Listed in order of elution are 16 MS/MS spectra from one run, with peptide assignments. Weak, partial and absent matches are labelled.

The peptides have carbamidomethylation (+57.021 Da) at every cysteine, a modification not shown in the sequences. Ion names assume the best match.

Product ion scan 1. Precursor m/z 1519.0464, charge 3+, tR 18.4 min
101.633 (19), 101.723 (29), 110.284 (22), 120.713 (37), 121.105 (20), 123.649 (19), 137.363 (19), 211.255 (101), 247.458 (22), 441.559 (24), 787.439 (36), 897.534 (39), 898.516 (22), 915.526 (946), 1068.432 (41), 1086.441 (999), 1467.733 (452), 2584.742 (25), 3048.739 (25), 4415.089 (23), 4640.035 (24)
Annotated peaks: nothing assigned
Proposed sequence: no confident match
Precursor neutral mass: 4554.117 Da

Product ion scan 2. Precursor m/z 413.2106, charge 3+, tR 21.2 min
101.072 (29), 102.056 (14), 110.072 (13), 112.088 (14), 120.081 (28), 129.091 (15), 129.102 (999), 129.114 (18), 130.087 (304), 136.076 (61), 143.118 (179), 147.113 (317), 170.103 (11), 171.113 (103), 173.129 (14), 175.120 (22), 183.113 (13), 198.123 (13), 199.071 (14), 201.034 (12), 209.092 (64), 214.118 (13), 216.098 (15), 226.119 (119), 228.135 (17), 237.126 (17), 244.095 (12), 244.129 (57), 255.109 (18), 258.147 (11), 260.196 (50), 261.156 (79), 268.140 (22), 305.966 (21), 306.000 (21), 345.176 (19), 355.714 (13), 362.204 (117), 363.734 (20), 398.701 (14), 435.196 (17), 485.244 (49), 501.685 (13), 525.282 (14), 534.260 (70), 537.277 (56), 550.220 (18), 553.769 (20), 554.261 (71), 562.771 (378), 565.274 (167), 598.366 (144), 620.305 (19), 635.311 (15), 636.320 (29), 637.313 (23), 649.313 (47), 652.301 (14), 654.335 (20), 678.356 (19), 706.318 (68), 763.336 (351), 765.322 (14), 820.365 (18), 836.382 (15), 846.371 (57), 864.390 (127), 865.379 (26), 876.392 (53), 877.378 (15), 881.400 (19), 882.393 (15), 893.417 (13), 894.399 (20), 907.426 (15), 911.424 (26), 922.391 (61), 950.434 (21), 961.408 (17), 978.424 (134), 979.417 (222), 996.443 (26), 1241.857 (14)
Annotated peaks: 147.113 -> y1; 261.156 -> y2; 362.204 -> y3; 398.701 -> y6^2; 911.424 -> y7; 534.260 -> y9^2; 562.771 -> y10^2; 171.113 -> b2; 228.135 -> b3; 129.102 -> y1-H2O; 130.087 -> y1-NH3; 244.129 -> y2-NH3; 345.176 -> y3-NH3; 893.417 -> y7-H2O; 894.399 -> y7-NH3; 553.769 -> y10-H2O^2; 554.261 -> y10-NH3^2; 143.118 -> a2; 214.118 -> int GGV; 435.196 -> int DRY; 112.088 -> immonium R-NH3; 129.114 -> immonium R; 136.076 -> immonium Y
Proposed sequence: LGGVDRYDTNK (tentative) or IGGVDRYDTNK (tentative)
Leucine and isoleucine cannot be told apart here.
Precursor neutral mass: 1236.610 Da

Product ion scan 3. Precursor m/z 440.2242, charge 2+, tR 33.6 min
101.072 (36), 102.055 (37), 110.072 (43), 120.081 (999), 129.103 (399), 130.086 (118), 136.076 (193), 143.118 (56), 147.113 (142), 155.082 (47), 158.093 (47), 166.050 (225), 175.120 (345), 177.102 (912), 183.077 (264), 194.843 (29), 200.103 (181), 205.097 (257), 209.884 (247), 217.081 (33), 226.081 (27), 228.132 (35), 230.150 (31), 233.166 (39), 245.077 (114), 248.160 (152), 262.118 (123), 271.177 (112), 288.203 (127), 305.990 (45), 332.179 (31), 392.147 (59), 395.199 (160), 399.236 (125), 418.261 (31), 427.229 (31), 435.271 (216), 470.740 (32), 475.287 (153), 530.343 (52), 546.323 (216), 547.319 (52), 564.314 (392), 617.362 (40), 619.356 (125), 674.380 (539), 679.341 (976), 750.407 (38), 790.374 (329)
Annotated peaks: nothing assigned
Proposed sequence: no reliable match
Precursor neutral mass: 878.434 Da
Some peaks fit a peptide that may have been co-isolated: GFGAAGGLTK [z=2] - 147.113 -> y1; 205.097 -> b2; 248.160 -> y2; 262.118 -> b3; 475.287 -> y5; 546.323 -> y6; 617.362 -> y7; 674.380 -> y8

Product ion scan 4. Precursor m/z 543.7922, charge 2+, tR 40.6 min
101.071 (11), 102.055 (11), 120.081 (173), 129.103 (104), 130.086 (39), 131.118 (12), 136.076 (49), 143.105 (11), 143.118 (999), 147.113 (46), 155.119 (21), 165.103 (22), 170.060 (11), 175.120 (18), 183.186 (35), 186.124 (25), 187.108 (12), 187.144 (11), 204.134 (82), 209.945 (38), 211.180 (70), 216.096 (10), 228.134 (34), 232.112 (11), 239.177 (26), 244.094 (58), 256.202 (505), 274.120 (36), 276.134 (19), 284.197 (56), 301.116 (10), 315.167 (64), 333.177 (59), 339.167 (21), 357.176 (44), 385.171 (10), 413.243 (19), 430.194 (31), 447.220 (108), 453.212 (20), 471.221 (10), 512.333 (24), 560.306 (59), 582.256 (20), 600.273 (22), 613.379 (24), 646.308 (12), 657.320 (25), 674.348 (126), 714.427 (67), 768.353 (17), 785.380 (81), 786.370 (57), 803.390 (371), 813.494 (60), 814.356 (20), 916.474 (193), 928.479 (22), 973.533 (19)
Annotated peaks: 147.113 -> y1; 560.306 -> y5; 674.348 -> y6; 803.390 -> y7; 916.474 -> y8; 284.197 -> b3; 413.243 -> b4; 129.103 -> y1-H2O; 130.086 -> y1-NH3; 657.320 -> y6-NH3; 785.380 -> y7-H2O; 786.370 -> y7-NH3; 143.118 -> a2; 256.202 -> a3; 216.096 -> int EN-CO; 228.134 -> int NL; 244.094 -> int EN; 301.116 -> int ENG; 339.167 -> int IEN-H2O; 357.176 -> int IEN; 102.055 -> immonium E
Proposed sequence: IGIENGENLK (tentative) or IIGENGENLK (doubtful)
The peaks leave doubt about the order of one residue pair.
Precursor neutral mass: 1085.570 Da

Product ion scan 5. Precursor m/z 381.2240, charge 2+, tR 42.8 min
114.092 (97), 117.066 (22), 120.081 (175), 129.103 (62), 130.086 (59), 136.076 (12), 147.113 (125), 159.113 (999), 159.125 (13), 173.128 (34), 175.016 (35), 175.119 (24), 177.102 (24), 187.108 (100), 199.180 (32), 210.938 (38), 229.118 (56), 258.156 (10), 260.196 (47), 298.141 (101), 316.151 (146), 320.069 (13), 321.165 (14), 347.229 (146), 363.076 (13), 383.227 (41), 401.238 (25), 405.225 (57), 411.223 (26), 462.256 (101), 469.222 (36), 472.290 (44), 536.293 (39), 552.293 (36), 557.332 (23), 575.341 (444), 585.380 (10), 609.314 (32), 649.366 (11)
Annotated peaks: 147.113 -> y1; 260.196 -> y2; 347.229 -> y3; 462.256 -> y4; 575.341 -> y5; 187.108 -> b2; 129.103 -> y1-H2O; 130.086 -> y1-NH3; 557.332 -> y5-H2O; 159.113 -> a2; 229.118 -> int LD; 298.141 -> int LDS-H2O; 316.151 -> int LDS
Proposed sequence: SVLDSIK (fairly confident)
Modified residues: none; Molecular formula: C33H60N8O12; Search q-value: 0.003; Precursor neutral mass: 760.433 Da; Residues whose order the peaks leave open: S1-V2

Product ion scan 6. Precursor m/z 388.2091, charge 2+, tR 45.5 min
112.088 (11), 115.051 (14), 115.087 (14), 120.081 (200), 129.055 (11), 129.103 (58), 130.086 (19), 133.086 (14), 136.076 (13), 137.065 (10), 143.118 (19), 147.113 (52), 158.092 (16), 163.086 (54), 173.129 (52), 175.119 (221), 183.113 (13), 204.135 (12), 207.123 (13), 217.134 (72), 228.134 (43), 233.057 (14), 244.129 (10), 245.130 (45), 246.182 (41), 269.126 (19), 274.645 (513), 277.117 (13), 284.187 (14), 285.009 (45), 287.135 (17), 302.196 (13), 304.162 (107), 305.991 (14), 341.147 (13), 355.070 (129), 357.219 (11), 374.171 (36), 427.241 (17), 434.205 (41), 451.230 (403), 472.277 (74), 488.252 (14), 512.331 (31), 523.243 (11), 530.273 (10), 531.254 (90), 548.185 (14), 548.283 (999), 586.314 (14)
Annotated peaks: 175.119 -> y1; 304.162 -> y2; 451.230 -> y3; 548.283 -> y4; 274.645 -> y4^2; 115.051 -> b2; 228.134 -> b3; 158.092 -> y1-NH3; 287.135 -> y2-NH3; 434.205 -> y3-NH3; 530.273 -> y4-H2O; 531.254 -> y4-NH3; 217.134 -> int PF-CO; 245.130 -> int PF; 277.117 -> int FE; 374.171 -> int PFE; 112.088 -> immonium R-NH3; 120.081 -> immonium F
Proposed sequence: GGLPFER (fairly confident)
Modified residues: none; Molecular formula: C35H54N10O10; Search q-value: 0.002; Precursor neutral mass: 774.404 Da; Residues whose order the peaks leave open: none

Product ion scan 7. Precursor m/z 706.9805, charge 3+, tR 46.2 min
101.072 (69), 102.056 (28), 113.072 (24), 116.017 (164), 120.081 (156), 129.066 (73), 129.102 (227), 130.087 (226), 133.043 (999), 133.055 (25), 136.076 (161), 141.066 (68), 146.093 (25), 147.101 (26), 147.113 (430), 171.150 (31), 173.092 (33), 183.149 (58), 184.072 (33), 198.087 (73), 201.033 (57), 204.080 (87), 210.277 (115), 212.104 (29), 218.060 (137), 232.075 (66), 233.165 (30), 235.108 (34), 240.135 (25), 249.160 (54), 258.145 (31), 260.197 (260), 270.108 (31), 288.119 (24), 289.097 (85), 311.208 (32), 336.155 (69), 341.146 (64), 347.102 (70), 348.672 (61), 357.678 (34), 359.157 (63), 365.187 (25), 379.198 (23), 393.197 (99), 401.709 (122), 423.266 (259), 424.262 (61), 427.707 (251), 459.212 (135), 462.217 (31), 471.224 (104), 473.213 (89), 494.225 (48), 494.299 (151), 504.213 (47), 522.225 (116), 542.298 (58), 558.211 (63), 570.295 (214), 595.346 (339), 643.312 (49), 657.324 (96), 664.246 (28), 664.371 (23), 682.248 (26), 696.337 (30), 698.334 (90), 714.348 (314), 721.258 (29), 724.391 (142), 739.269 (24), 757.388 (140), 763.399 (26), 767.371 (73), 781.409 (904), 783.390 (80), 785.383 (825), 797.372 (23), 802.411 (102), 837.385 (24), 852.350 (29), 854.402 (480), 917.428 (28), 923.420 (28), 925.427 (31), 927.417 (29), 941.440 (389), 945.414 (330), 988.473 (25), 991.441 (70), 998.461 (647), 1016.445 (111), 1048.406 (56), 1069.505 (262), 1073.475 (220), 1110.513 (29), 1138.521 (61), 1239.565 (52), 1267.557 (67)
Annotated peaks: nothing assigned
Proposed sequence: unidentified
Precursor neutral mass: 2117.920 Da

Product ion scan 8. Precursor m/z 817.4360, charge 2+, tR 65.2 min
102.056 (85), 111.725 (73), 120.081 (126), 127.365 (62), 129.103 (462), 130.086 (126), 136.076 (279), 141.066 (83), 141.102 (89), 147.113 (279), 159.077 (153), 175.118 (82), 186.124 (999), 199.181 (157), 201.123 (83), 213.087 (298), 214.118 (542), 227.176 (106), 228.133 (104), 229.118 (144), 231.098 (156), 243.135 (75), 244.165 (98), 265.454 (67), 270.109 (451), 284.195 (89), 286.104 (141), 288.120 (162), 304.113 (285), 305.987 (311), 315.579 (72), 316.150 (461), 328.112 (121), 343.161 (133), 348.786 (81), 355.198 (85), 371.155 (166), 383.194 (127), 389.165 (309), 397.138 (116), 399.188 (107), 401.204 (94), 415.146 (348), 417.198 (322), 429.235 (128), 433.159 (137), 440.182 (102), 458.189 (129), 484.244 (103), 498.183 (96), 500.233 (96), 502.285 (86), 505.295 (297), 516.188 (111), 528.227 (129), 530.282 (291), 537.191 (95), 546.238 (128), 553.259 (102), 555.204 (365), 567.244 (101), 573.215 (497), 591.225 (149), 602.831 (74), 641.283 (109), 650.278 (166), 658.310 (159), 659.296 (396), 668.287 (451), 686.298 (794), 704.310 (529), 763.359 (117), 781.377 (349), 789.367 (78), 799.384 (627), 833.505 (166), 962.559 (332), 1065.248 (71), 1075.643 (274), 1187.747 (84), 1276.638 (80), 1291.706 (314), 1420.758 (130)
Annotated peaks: 147.113 -> y1; 505.295 -> y5; 833.505 -> y8; 962.559 -> y9; 1075.643 -> y10; 602.831 -> y11^2; 1291.706 -> y12; 1420.758 -> y13; 214.118 -> b2; 343.161 -> b3; 129.103 -> y1-H2O; 130.086 -> y1-NH3; 186.124 -> a2; 316.150 -> int VES; 102.056 -> immonium E
Proposed sequence: NVESEIESLKGSITK (fairly confident)
Modified residues: none; Molecular formula: C69H120N18O27; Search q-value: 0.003; Precursor neutral mass: 1632.857 Da; Residues whose order the peaks leave open: N1-V2, S8-K10, G11-T14

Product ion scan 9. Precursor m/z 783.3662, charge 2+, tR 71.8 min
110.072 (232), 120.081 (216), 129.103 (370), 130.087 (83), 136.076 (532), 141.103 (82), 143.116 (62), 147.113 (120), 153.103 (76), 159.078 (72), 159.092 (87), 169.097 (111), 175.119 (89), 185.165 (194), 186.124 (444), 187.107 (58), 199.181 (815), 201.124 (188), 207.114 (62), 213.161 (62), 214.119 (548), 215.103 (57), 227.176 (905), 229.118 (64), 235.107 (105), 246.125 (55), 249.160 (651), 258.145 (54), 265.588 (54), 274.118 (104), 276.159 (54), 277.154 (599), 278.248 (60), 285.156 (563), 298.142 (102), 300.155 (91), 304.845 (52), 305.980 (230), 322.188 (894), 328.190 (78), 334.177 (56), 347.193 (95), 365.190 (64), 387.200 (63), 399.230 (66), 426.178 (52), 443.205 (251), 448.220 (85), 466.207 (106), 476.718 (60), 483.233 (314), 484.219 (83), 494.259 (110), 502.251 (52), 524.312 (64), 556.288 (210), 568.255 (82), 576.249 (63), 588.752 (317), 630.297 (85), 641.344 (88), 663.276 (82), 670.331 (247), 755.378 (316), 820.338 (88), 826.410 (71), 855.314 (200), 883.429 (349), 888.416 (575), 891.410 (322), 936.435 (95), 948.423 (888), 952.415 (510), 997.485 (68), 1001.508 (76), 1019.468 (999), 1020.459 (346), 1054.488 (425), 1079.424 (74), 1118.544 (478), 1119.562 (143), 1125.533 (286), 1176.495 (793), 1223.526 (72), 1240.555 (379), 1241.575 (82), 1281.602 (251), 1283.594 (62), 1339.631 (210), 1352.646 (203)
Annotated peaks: 175.119 -> y1; 322.188 -> y2; 568.255 -> y4; 820.338 -> y6; 1176.495 -> y10; 588.752 -> y10^2; 277.154 -> b2; 249.160 -> a2; 110.072 -> immonium H; 120.081 -> immonium F; 136.076 -> immonium Y
Proposed sequence: YLLPMGAHDMDFR (leaning)
Precursor neutral mass: 1564.718 Da

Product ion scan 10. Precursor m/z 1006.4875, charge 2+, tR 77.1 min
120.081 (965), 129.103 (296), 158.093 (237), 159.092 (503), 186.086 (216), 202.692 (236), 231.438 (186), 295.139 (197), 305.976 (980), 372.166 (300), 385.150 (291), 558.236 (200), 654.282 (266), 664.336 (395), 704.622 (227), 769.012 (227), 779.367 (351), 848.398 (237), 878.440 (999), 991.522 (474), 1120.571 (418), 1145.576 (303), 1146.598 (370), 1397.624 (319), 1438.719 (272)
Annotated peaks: nothing assigned
Proposed sequence: no confident match
Precursor neutral mass: 2010.960 Da

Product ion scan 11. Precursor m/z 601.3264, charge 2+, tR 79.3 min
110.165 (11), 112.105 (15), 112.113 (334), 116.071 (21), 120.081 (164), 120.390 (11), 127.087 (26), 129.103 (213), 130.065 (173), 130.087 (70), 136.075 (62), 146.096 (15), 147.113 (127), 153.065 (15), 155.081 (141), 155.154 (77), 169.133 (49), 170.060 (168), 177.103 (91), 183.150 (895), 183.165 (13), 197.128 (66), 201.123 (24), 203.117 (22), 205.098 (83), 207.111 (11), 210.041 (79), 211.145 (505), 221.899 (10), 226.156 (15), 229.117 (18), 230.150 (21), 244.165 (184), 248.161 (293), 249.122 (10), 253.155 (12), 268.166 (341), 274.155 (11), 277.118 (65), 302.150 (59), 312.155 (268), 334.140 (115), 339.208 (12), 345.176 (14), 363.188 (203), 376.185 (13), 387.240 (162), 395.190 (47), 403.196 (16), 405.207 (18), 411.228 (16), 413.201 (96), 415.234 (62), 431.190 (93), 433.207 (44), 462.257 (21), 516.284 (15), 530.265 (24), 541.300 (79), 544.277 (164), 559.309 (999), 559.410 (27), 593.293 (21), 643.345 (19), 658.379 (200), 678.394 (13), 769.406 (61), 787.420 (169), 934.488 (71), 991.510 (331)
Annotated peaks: 147.113 -> y1; 544.277 -> y4; 643.345 -> y5; 230.150 -> b2; 559.309 -> b5; 658.379 -> b6; 129.103 -> y1-H2O; 130.087 -> y1-NH3; 541.300 -> b5-H2O; 345.176 -> int KSE; 120.081 -> immonium F; 136.075 -> immonium Y
Proposed sequence: TKSEIVSYFK (doubtful)
Precursor neutral mass: 1200.638 Da

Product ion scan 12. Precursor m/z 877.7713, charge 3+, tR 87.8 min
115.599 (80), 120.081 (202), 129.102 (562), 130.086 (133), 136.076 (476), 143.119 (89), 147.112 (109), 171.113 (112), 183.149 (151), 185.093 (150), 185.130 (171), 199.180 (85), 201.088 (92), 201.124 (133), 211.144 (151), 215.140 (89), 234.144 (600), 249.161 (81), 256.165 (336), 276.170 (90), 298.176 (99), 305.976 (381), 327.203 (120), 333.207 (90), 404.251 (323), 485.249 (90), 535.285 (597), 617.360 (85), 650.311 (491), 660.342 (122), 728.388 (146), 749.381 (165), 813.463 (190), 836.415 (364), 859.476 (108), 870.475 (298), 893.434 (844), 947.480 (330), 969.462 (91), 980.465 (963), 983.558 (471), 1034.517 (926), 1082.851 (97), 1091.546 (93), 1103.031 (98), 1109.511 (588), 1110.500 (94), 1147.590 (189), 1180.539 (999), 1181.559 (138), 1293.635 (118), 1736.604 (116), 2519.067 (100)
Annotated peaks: 276.170 -> y2; 535.285 -> y5; 650.311 -> y6; 749.381 -> y7; 836.415 -> y8; 893.434 -> y9; 980.465 -> y10; 1109.511 -> y11; 1180.539 -> y12; 1293.635 -> y13; 859.476 -> b8; 1034.517 -> y21-H2O^2; 185.093 -> b2-H2O; 298.176 -> b3-H2O; 728.388 -> b7-H2O; 185.130 -> int AI; 201.088 -> int AE; 201.124 -> int SL; 215.140 -> int TL; 256.165 -> int AIA; 136.076 -> immonium Y
Proposed sequence: TTLTESLLYTSGAIAESGSVDTGTTR (fairly confident)
Modified residues: none; Molecular formula: C110H183N29O45; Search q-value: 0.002; Precursor neutral mass: 2630.292 Da; Residues whose order the peaks leave open: T1-L8, Y9-A13, T22-T24, T25-R26

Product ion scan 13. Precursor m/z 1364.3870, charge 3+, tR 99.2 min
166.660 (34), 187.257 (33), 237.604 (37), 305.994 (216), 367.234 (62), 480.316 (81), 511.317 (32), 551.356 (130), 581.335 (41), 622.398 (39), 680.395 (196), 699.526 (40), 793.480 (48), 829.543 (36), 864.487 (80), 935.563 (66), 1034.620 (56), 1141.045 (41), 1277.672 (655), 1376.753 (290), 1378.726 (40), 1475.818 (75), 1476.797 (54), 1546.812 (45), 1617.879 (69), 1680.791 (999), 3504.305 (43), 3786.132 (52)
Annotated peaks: nothing assigned
Proposed sequence: unassigned
Precursor neutral mass: 4090.139 Da

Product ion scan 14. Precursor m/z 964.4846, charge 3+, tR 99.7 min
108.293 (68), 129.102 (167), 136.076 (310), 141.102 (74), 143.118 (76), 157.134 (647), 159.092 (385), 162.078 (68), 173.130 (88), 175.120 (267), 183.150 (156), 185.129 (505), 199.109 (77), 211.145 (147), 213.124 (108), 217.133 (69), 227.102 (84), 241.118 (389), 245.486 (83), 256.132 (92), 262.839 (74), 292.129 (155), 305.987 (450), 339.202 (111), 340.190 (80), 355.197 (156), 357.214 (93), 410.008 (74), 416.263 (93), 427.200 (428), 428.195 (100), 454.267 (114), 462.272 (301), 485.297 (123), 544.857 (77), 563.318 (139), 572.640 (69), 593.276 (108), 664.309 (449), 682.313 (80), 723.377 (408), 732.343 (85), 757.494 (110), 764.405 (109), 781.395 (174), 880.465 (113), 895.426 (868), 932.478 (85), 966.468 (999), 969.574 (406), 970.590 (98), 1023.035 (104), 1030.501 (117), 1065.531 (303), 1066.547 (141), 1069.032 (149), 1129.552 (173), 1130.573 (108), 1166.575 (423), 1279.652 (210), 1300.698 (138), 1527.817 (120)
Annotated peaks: nothing assigned
Proposed sequence: not identified
Precursor neutral mass: 2890.432 Da

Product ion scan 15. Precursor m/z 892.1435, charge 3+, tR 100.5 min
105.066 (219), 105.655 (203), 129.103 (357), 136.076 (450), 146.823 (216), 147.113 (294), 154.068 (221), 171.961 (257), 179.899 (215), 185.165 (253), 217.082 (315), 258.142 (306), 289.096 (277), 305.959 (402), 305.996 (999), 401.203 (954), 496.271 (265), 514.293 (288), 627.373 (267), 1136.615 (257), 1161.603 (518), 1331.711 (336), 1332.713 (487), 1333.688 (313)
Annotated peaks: nothing assigned
Proposed sequence: unassigned
Precursor neutral mass: 2673.409 Da

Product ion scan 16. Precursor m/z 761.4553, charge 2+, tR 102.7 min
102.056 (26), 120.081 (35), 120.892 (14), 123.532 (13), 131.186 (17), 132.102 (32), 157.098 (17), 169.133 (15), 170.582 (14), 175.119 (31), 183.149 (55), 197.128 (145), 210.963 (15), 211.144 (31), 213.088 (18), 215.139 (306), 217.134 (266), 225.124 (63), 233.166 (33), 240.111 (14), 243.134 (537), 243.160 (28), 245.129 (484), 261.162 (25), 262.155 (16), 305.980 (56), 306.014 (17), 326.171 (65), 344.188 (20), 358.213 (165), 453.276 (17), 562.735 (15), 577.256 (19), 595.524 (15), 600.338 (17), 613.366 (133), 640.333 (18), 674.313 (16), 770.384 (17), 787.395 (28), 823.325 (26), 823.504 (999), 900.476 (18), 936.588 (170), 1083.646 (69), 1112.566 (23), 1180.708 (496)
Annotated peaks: 175.119 -> y1; 613.366 -> y5; 823.504 -> y7; 936.588 -> y8; 1083.646 -> y9; 1180.708 -> y10; 243.134 -> b2; 225.124 -> b2-H2O; 102.056 -> a1; 215.139 -> a2; 169.133 -> int VP-CO; 183.149 -> int LP-CO; 197.128 -> int VP; 211.144 -> int LP; 217.134 -> int PF-CO; 233.166 -> int FL-CO; 245.129 -> int PF; 261.162 -> int FL; 358.213 -> int PFL; 120.081 -> immonium F
Proposed sequence: ELVPFLPIPVIER (fairly confident)
Modified residues: none; Molecular formula: C74H120N16O18; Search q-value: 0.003; Precursor neutral mass: 1520.896 Da; Residues whose order the peaks leave open: E1-L2, P7-I8, P9-E12

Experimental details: The sample material stems from Clostridioides difficile 630. Sample details: strain: 630; material: spores; extract: total spore proteins, urea 8 M. Enzymatic digestion was performed using trypsin. Acquisition: HCD on Q Exactive HF.